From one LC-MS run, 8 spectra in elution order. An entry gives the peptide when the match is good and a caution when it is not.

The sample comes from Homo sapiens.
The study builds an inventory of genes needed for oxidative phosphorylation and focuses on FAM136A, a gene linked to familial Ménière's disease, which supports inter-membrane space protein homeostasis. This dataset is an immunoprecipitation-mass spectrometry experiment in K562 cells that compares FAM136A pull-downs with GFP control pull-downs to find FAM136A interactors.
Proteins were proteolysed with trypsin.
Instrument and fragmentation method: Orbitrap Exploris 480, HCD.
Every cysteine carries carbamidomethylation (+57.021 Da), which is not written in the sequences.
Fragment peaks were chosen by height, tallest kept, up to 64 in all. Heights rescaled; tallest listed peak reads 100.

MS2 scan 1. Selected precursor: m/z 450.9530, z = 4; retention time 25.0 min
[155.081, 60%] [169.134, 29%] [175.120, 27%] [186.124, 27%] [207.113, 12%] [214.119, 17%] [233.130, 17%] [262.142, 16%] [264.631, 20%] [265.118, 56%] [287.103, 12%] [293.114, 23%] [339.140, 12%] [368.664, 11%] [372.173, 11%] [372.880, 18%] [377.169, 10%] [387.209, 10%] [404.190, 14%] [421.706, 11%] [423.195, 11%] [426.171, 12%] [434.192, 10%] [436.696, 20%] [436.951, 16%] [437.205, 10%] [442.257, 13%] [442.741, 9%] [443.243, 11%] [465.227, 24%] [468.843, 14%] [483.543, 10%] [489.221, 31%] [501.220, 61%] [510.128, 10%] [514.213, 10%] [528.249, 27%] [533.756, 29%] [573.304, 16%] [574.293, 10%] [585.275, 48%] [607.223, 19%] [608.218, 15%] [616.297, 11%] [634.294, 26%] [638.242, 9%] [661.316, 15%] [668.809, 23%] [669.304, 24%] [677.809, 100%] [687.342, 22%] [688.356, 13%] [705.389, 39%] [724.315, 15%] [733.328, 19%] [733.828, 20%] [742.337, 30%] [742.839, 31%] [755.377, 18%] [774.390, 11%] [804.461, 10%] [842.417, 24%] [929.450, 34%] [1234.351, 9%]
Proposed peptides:
- GPYESGSGHSSGLGHRES, near certain
Modified residues: none | Share of listed intensity explained: 54% | Protein match: Hornerin (HRNR, Q86YZ3) | Organism: Homo sapiens | Specificity: one end was not made by the enzyme
Peaks accounted for:
- 155.081: b2
- 264.631: y4 2+
- 265.118: YE-CO internal
- 293.114: YE internal
- 339.140: GSGH internal
- 404.190: y12 3+
- 421.706: y8 2+
- 423.195: y13 3+
- 436.696: y17 4+
- 436.951: y17 4+ iso1
- 437.205: y17 4+ iso2
- 465.227: y9 2+
- 528.249: y4
- 533.756: y10 2+
- 585.275: y5
- 634.294: y13 2+
- 668.809: y14-H2O 2+
- 669.304: y14-NH3 2+
- 677.809: y14 2+
- 733.328: y15-H2O 2+
- 733.828: y15-NH3 2+
- 742.337: y15 2+
- 742.839: y15 2+ iso1
- 755.377: y7
- 842.417: y8
- 929.450: y9

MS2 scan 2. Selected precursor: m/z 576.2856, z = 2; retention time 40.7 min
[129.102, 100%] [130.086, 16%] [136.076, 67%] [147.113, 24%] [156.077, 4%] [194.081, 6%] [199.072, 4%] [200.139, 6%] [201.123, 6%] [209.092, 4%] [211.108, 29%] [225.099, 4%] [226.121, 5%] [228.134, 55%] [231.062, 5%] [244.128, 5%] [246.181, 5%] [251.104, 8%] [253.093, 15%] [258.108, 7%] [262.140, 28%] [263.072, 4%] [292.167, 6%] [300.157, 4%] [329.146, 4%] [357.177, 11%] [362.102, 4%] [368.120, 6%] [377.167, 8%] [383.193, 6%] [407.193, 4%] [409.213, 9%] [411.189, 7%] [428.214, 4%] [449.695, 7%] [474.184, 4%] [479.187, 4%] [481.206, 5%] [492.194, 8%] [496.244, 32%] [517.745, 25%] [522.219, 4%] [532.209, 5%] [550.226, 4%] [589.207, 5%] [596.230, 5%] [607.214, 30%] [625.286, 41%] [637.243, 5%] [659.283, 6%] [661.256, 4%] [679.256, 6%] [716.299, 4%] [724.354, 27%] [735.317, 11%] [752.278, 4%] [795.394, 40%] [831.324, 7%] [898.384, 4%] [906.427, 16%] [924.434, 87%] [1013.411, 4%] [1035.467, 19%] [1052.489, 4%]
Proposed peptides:
- VQEAVESM[Dioxidation]VK, very likely
Modified residues: dioxidation on M8 | Share of listed intensity explained: 63% | Protein match: Protein FAM136A (FAM136A, Q96C01) | Position in protein: 9-18 | Organism: Homo sapiens
Peaks accounted for:
- 129.102: y1-H2O
- 130.086: y1-NH3
- 147.113: y1
- 200.139: a2
- 211.108: b2-NH3
- 228.134: b2
- 246.181: y2
- 258.108: QE internal
- 300.157: EAV internal
- 329.146: QEA internal
- 357.177: b3
- 409.213: y3
- 411.189: b4-NH3
- 428.214: b4
- 496.244: y4
- 517.745: y9-H2O 2+
- 625.286: y5
- 724.354: y6
- 795.394: y7
- 906.427: y8-H2O
- 924.434: y8
- 1035.467: y9-NH3
- 1052.489: y9

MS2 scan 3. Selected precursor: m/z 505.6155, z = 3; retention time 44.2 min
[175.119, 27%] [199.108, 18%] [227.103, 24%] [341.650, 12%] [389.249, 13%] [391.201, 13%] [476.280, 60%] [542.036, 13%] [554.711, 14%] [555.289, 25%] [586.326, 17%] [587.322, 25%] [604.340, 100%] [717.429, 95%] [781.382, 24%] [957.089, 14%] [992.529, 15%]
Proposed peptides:
- ARKTN[Deamidated]PEIQSTLR, very likely
Modified residues: deamidation on N5 | Share of listed intensity explained: 87% | Protein match: Caspase-14 (CASP14, P31944) | Position in protein: 224-236 | Organism: Homo sapiens
Peaks accounted for:
- 175.119: y1
- 199.108: PE-CO internal
- 227.103: PE internal
- 389.249: y3
- 391.201: b7-NH3 2+
- 476.280: y4
- 555.289: b5-NH3
- 586.326: y5-H2O
- 587.322: y5-NH3
- 604.340: y5
- 717.429: y6
- 781.382: b7-NH3

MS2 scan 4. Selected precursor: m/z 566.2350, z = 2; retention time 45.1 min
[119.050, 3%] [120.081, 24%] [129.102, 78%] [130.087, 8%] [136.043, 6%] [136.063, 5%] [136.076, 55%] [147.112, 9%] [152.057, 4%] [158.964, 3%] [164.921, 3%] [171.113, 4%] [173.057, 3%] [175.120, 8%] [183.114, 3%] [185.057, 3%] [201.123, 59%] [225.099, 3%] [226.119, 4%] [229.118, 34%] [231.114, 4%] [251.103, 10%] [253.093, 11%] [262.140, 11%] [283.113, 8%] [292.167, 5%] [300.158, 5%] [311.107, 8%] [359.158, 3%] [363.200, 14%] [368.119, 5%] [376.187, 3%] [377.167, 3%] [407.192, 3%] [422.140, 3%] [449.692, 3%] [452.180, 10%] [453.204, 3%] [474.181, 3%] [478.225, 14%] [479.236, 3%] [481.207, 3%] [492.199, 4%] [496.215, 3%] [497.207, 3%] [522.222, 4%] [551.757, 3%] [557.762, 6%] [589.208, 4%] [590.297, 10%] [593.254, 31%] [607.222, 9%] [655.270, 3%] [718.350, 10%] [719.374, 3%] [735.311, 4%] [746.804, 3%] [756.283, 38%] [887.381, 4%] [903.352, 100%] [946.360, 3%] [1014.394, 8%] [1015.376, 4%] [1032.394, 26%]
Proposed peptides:
- VEFM[Dioxidation]DDTSR, very likely
Modified residues: dioxidation on M4 | Share of listed intensity explained: 53% | Protein match: Small ribosomal subunit protein eS28 (RPS28, P62857) | Position in protein: 32-40 | Organism: Homo sapiens
Peaks accounted for:
- 120.081: immonium F
- 175.120: y1
- 201.123: a2
- 229.118: b2
- 283.113: FM[Dioxidation]-CO internal
- 311.107: FM[Dioxidation] internal
- 363.200: y3
- 376.187: b3
- 452.180: y7 2+
- 478.225: y4
- 593.254: y5
- 756.283: y6
- 903.352: y7
- 1014.394: y8-H2O
- 1015.376: y8-NH3
- 1032.394: y8

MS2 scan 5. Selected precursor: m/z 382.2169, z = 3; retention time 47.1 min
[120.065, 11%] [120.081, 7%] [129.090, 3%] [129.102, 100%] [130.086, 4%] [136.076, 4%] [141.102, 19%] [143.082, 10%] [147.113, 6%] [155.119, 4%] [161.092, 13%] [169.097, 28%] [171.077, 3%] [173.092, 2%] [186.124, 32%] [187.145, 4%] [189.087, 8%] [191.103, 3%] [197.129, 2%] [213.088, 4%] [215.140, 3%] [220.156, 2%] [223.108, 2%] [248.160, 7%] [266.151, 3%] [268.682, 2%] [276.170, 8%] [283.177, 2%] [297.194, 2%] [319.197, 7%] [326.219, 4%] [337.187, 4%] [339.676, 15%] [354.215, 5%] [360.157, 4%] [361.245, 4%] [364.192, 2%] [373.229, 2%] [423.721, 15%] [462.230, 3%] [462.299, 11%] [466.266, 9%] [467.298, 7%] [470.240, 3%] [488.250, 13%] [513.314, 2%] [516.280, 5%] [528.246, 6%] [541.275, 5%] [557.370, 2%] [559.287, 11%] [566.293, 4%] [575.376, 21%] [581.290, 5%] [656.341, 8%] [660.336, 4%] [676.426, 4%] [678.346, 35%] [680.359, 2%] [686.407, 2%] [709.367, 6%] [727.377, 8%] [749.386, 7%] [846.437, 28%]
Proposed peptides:
- IGKPAPDFKAT, near certain
Modified residues: none | Share of listed intensity explained: 41% | Protein match: Peroxiredoxin-2 (PRDX2, P32119) | Position in protein: 8-18 | Organism: Homo sapiens | Specificity: one end was not made by the enzyme
Peaks accounted for:
- 120.065: y1
- 120.081: immonium F
- 141.102: b3-H2O 2+
- 173.092: y2-H2O
- 191.103: y2
- 266.151: PAP internal
- 283.177: GKP internal
- 297.194: KPA internal
- 319.197: y3
- 339.676: y6 2+
- 354.215: GKPA internal
- 360.157: PDF internal
- 423.721: y8 2+
- 466.266: y4
- 467.298: b5
- 488.250: PDFK internal
- 516.280: y10 2+
- 528.246: PAPDF internal
- 559.287: PDFKA internal
- 581.290: y5
- 656.341: PAPDFK internal
- 660.336: y6-H2O
- 678.346: y6
- 749.386: y7
- 846.437: y8

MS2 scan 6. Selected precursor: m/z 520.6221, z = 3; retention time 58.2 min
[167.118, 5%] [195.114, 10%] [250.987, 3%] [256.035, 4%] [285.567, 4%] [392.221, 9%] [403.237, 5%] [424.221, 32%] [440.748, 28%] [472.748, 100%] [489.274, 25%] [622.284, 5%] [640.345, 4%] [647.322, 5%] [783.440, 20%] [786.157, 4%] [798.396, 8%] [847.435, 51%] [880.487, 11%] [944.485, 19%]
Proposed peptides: no reliable match

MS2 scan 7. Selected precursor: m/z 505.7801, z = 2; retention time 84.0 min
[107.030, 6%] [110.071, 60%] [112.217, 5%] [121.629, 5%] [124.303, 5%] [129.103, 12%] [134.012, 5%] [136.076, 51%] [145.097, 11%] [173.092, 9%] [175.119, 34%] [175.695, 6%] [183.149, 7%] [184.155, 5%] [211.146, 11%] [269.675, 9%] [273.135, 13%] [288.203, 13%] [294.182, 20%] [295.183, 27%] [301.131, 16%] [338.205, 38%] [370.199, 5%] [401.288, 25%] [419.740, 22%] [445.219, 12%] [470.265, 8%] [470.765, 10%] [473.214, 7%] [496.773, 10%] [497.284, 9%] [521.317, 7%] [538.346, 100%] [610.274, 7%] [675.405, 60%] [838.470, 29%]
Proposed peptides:
- ATYHHIIR, near certain
Modified residues: none | Share of listed intensity explained: 79% | Protein match: Small ribosomal subunit protein mS39 (PTCD3, Q96EY7) | Position in protein: 370-377 | Organism: Homo sapiens | Specificity: one end was not made by the enzyme
Peaks accounted for:
- 110.071: immonium H
- 136.076: immonium Y
- 145.097: a2
- 173.092: b2
- 175.119: y1
- 269.675: y4 2+
- 273.135: YH-CO internal
- 288.203: y2
- 301.131: YH internal
- 338.205: y5 2+
- 401.288: y3
- 419.740: y6 2+
- 445.219: a4
- 470.265: y7 2+
- 473.214: b4
- 496.773: precursor-H2O 2+
- 521.317: y4-NH3
- 538.346: y4
- 610.274: b5
- 675.405: y5
- 838.470: y6

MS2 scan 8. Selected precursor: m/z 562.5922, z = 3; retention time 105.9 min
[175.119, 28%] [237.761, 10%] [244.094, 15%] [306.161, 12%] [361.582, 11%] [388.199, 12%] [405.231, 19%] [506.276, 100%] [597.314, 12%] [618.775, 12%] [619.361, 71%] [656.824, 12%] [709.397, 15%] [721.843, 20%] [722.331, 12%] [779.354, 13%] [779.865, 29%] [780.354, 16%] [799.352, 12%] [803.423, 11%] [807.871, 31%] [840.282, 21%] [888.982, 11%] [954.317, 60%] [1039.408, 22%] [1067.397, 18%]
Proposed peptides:
- AGDMENAENILTVMR + a sodium ion in place of a proton (+21.982 Da) (site open), very likely
Protein match: Leucine-rich PPR motif-containing protein, mitochondrial (LRPPRC, P42704) | Position in protein: 245-259 | Organism: Homo sapiens
Peaks accounted for:
- 175.119: y1
- 244.094: b3
- 306.161: y2
- 388.199: y3-NH3
- 405.231: y3
- 506.276: y4
- 619.361: y5
- 721.843: y12 2+
- 779.354: y13 2+
- 799.352: y14-NH3 2+
- 807.871: y14 2+
- 840.282: b8
- 954.317: b9
- 1039.408: a10
- 1067.397: b10